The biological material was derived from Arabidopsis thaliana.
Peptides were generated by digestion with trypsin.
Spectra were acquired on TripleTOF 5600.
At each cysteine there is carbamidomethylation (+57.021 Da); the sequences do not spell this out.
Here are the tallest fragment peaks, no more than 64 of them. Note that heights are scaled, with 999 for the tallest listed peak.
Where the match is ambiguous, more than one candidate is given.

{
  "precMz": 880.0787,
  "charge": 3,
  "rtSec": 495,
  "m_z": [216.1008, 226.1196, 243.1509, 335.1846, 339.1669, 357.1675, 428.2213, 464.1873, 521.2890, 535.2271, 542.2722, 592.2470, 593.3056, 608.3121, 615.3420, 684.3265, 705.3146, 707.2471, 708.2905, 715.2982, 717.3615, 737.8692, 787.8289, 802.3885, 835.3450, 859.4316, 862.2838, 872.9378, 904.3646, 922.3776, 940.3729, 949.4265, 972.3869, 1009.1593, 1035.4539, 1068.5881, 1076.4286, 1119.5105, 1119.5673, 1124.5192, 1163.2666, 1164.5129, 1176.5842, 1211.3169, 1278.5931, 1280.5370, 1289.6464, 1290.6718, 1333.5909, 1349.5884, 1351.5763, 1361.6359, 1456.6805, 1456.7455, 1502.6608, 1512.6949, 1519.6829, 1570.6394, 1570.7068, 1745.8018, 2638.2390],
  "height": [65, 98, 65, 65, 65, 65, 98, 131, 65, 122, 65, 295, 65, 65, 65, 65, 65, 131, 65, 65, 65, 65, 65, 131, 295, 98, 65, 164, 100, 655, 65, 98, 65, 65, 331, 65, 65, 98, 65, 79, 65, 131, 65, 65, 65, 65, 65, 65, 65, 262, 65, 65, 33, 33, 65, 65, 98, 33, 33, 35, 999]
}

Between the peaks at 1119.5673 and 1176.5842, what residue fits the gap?
The distance between the peaks is 57.0169, which fits the residue mass of glycine (G), 57.0215.

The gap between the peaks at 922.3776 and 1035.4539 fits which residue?
Measured gap 113.0763 versus residue mass 113.0841: a match to leucine or isoleucine (L/I).

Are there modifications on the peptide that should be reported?
None to report.

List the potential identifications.
NKPIEFFNEGLANELSQDGACER (high, 99%)

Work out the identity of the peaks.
[(216.1008, "int. SQ"), (226.1196, "b2-NH3"), (243.1509, "b2"), (428.2213, "int. LANE"), (464.1873, "y3"), (535.2271, "y4"), (592.2470, "y5"), (737.8692, "b13(2+)"), (802.3885, "b14(2+)"), (835.3450, "y7"), (859.4316, "b7-NH3"), (904.3646, "y8-H2O"), (922.3776, "y8"), (1035.4539, "y9"), (1119.5673, "b9"), (1164.5129, "y10"), (1176.5842, "b10"), (1289.6464, "b11"), (1349.5884, "y12"), (1456.7455, "b13-H2O"), (1502.6608, "y14-NH3"), (1519.6829, "y14"), (1745.8018, "y16-NH3"), (2638.2390, "parent")]

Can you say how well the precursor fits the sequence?
The calculated m/z comes out at 880.0783, for an error of +0.5 ppm.

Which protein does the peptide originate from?
Protein POST-ILLUMINATION CHLOROPHYLL FLUORESCENCE INCREASE, chloroplastic (PIFI, Q9LVZ5), residues 183 to 205; it is shared, with other genes numbering 2.

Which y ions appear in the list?
y3, y4, y5, y7, y8, y9, y10, y12 and y14.

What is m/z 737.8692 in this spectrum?
Peak at m/z 737.8692, assigned b13(2+): the first 13 residues (NKPIEFFNEGLAN), charge 2+.